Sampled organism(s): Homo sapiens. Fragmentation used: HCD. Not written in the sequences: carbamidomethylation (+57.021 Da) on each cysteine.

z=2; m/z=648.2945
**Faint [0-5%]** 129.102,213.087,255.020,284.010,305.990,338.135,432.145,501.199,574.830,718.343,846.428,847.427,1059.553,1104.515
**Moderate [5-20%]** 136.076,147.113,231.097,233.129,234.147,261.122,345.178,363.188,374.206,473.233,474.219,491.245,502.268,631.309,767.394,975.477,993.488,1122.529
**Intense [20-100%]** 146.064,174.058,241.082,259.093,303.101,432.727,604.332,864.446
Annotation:
y1 +K	147.11
y2 +S	234.15
y3 +E	363.19
y4 +Q	491.25
y5 +L	604.33
y6 +Y	767.39
y7 +P	864.45
y7²⁺	432.73
y8 +E	993.49
y9 +E	1122.53
b1 +[Acetyl]-M	174.06
b2 +E	303.10
b3 +E	432.15
y1-H2O	129.10
y3-H2O	345.18
y4-H2O	473.23
y4-NH3	474.22
y7-H2O	846.43
y7-NH3	847.43
y8-H2O	975.48
y9-H2O	1104.52
a1	146.06
int EE-CO	231.10
int PY-CO	233.13
int EE-H2O	241.08
int EE	259.09
int PY	261.12
int PYL	374.21
int PYLQ	502.27
int PYLQE	631.31
int PYLQES	718.34
Imm-Y	136.08
Leading candidate: [Acetyl]-MEEPYLQESK
Est. probability: 99%
Modifications: acetylation on the N-terminus
Elemental formula: C56H86N12O21S
Monoisotopic mass: 1294.5751 Da
Mass error: -0.5 ppm
Explained intensity: 96%
Backbone bonds with an ion: 9 of 9
Organism: Homo sapiens
Measured neutral mass: 1294.574 Da